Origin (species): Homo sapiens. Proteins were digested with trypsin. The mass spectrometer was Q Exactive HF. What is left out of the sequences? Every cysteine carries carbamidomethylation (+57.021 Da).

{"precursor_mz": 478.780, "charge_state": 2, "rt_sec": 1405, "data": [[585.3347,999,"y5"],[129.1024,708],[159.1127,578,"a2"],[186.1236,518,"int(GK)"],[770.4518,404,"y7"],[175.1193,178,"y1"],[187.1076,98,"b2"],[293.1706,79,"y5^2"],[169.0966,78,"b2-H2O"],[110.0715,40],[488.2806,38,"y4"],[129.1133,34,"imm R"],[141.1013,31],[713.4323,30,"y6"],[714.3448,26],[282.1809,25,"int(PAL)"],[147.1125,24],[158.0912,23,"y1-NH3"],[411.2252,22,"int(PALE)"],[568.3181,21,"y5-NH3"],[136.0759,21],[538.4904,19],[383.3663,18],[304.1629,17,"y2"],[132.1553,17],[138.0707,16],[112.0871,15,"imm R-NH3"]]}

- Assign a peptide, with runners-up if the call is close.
  SVGKPALER
Match confidence: very high, 99%

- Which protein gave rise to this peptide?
  Dipeptidyl peptidase 3 (DPP3, Q9NY33), residues 612 to 620.

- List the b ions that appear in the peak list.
  b2.

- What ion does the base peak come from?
  The peak at m/z 585.3347 is y5: the last 5 residues (PALER), charge 1+.